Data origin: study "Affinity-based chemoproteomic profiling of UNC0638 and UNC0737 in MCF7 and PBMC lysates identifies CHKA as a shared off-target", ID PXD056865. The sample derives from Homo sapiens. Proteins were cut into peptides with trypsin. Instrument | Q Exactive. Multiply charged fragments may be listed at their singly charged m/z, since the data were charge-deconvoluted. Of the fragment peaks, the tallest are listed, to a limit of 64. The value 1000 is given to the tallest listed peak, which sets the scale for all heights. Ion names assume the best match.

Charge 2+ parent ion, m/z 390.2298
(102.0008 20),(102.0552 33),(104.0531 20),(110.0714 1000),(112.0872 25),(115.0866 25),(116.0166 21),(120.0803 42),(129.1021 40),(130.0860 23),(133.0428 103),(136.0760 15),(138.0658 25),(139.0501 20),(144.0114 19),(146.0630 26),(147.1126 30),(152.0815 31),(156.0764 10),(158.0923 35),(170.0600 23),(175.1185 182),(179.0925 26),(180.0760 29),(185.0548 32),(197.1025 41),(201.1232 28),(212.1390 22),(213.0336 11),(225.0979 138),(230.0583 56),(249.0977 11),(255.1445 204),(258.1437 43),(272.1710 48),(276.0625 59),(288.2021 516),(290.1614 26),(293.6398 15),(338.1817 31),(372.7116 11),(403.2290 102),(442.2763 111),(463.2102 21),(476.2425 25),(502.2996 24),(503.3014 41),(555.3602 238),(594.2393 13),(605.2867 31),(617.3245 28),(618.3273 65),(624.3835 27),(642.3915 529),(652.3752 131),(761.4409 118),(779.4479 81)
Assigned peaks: y1 +R (175.1185); y2 +P (272.1710); y4 +GL (442.2763); y5 +L (555.3602); y6 +S (642.3915); b2 +HS (225.0979); b3 +L (338.1817); y1-NH3 (158.0923); y2-NH3 (255.1445); y6-H2O (624.3835); a2 (197.1025); precursor (779.4479); internal SL (201.1232); internal SLG (258.1437); Imm-H (110.0714); Imm-R-NH3 (112.0872)
Proposed peptides: {"HSLGLPR": 0.99}
Mods: none
Elemental formula: C34H58N12O9
Theoretical neutral mass: 778.4450 Da
Bonds covered: 5 of 6
Organism: Homo sapiens
Order not fixed by the main ion series: G4-L5